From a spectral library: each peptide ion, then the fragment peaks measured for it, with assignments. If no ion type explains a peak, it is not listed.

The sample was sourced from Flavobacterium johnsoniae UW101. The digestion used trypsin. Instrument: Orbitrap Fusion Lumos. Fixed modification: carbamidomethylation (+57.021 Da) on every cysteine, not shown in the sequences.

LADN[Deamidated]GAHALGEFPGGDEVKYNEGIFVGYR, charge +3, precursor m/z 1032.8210
-----
  peak 157.133 7 <a2>
  peak 175.118 15 <y1>
  peak 181.107 3 <int. AH-CO>
  peak 185.128 7 <b2>
  peak 187.070 4 <int. AD>
  peak 209.102 11 <int. AH>
  peak 212.102 6 <int. PGG>
  peak 228.170 5 <int. VK>
  peak 244.092 5 <int. NE>
  peak 245.076 3 <int. DE>
  peak 266.123 6 <int. GAH>
  peak 278.112 3 <int. YN>
  peak 280.139 3 <int. AHA>
  peak 300.155 8 <b3>
  peak 301.113 3 <int. NEG>
  peak 322.187 3 <int. HAL>
  peak 327.129 39 <int. PGGD>
  peak 334.138 3 <int. GEF>
  peak 337.161 7 <int. GAHA>
  peak 359.118 5 <int. ADN[Deamidated]G>
  peak 378.176 6 <y3-NH3>
  peak 381.150 6 <int. N[Deamidated]GAH>
  peak 395.202 17 <y3>
  peak 456.171 20 <int. PGGDE>
  peak 477.243 4 <y4-NH3>
  peak 494.270 10 <y4>
  peak 543.240 4 <b6>
  peak 555.239 10 <int. PGGDEV>
  peak 624.310 3 <y5-NH3>
  peak 641.338 20 <y5>
  peak 652.302 14 <a7>
  peak 662.285 4 <b7-H2O>
  peak 673.344 7 <y11²⁺>
  peak 680.297 24 <b7>
  peak 723.339 13 <a8>
  peak 733.324 6 <b8-H2O>
  peak 751.333 32 <b8>
  peak 754.420 6 <y6>
  peak 811.441 45 <y7>
  peak 836.420 4 <a9>
  peak 846.400 5 <b9-H2O>
  peak 864.415 18 <b9>
  peak 921.438 8 <b10>
  peak 940.482 25 <y8>
  peak 941.952 5 <y17-NH3²⁺>
  peak 950.461 16 <y17²⁺>
  peak 1022.481 7 <a11>
  peak 1037.499 6 <y9-NH3>
  peak 1050.479 27 <b11>
  peak 1054.525 60 <y9>
  peak 1169.552 7 <a12>
  peak 1179.532 4 <b12-H2O>
  peak 1197.545 29 <b12>
  peak 1217.587 100 <y10>
  peak 1328.651 6 <y11-NH3>
  peak 1329.659 6 <y11-NH3 isotope>
  peak 1345.679 47 <y11>
  peak 1444.745 11 <y12>
  peak 1523.660 4 <b16>
  peak 1573.802 6 <y13>
  peak 1652.709 4 <b17>
  peak 1802.853 8 <y16>
  peak 1899.910 11 <y17>
-----
Conf.: 95%

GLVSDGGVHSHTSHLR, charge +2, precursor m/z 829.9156
-----
  peak 143.117 21 <a2>
  peak 171.112 25 <b2>
  peak 175.118 40 <y1>
  peak 225.098 8 <int. HS>
  peak 270.180 18 <b3>
  peak 288.202 15 <y2>
  peak 425.259 16 <y3>
  peak 478.742 9 <y8-H2O²⁺>
  peak 487.748 30 <y8²⁺>
  peak 512.290 19 <y4>
  peak 585.300 15 <y11-H2O²⁺>
  peak 586.282 11 <b7>
  peak 594.302 89 <y11²⁺>
  peak 613.338 44 <y5>
  peak 642.815 9 <y12-H2O²⁺>
  peak 651.816 28 <y12²⁺>
  peak 686.823 11 <y13-NH3²⁺>
  peak 695.331 40 <y13²⁺>
  peak 744.867 30 <y14²⁺>
  peak 750.396 51 <y6>
  peak 819.419 11 <y7-H2O>
  peak 820.913 29 <parent-H2O²⁺>
  peak 821.411 47 <parent-NH3²⁺>
  peak 837.427 97 <y7>
  peak 956.476 11 <y8-H2O>
  peak 974.485 100 <y8>
  peak 1073.555 12 <y9>
  peak 1130.572 16 <y10>
  peak 1187.594 47 <y11>
  peak 1285.604 12 <y12-NH3>
  peak 1302.617 22 <y12>
  peak 1372.638 12 <y13-NH3>
  peak 1389.649 56 <y13>
-----
Conf.: 99%

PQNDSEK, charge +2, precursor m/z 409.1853
-----
  peak 101.070 11 <Q immonium>
  peak 102.054 21 <E immonium>
  peak 129.101 74 <y1-H2O>
  peak 130.085 48 <y1-NH3>
  peak 147.112 80 <y1>
  peak 198.122 29 <a2>
  peak 226.117 87 <b2>
  peak 230.076 17 <int. ND>
  peak 258.144 28 <y2-H2O>
  peak 276.154 25 <y2>
  peak 317.110 18 <int. NDS>
  peak 340.160 24 <b3>
  peak 345.177 14 <y3-H2O>
  peak 363.185 76 <y3>
  peak 455.185 30 <b4>
  peak 478.213 35 <y4>
  peak 575.228 22 <y5-NH3>
  peak 592.254 78 <y5>
  peak 702.300 33 <y6-H2O>
  peak 703.288 100 <y6-NH3>
  peak 720.312 69 <y6>
-----
Conf.: 99%

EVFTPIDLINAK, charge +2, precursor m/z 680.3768
-----
  peak 120.080 74 <F immonium>
  peak 129.101 13 <y1-H2O>
  peak 147.112 9 <y1>
  peak 201.122 83 <a2>
  peak 218.150 10 <y2>
  peak 221.128 27 <int. FT-CO>
  peak 229.117 47 <b2>
  peak 249.122 20 <int. FT>
  peak 326.171 28 <int. PID>
  peak 332.192 37 <y3>
  peak 358.175 13 <b3-H2O>
  peak 439.253 47 <int. PIDL>
  peak 442.265 28 <y8²⁺>
  peak 445.277 18 <y4>
  peak 558.360 18 <y5>
  peak 673.386 28 <y6>
  peak 786.469 12 <y7>
  peak 883.523 100 <y8>
  peak 984.564 12 <y9>
-----
Conf.: 99%